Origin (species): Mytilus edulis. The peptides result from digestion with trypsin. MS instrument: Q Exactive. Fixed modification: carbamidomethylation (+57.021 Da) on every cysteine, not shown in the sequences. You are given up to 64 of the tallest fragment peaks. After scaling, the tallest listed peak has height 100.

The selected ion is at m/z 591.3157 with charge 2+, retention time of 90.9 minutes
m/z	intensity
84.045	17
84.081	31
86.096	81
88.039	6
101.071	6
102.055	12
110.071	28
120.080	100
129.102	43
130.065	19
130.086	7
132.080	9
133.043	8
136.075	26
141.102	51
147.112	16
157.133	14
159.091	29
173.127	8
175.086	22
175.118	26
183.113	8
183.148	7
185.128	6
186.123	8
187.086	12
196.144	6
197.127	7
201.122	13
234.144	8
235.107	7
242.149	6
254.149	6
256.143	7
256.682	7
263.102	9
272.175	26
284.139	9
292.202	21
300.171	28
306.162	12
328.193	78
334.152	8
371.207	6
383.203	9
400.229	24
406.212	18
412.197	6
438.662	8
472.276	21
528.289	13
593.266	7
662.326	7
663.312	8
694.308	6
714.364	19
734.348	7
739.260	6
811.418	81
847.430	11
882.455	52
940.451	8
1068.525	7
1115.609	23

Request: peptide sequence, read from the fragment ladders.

In neutral form, the 2+ precursor at m/z 591.3157 has a mass of 1180.617 Da.

y ions in order from the C-terminus, measured from water plus a proton (19.018):
y1 175.118: +156.100 = R
y3 400.229: +225.111 = a gap, perhaps P + Q
y4 528.289: +128.060 = Q
y5 714.364: +186.075 = W
y6 811.418: +97.054 = P
y7 882.455: +71.037 = A
y8 1068.525: +186.070 = W
Difference between MH+ and the last y ion: 113.10 = L/I

b ladder from the N-terminus, baseline proton = 1.007:
b2 300.171: +299.164 = a gap, perhaps L/I + W
b3 371.207: +71.036 = A

Together the steps give LWAPWQ[gap 225.111]R, with each open stretch written as its mass. Mass does not tell L from I, so L stands for either.

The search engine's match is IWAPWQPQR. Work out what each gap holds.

The gap of 225.111 is PQ, calculated 225.111.
Peptide mass: 1180.614 Da (calculated).

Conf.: very strong
Peak annotations: 86.10 = L/I immonium | 811.42 = y6 | 882.46 = y7 | 159.09 = W immonium | 300.17 = b2 | 175.12 = y1 | 272.18 = a2 | 400.23 = y3 | 714.36 = y5 | 406.21 = y6 2+ | 84.05 = Q-NH3 immonium | 528.29 = y4 | 383.20 = y3-NH3 | 1068.53 = y8 | 371.21 = b3 | 101.07 = Q immonium | 412.20 = internal PWQ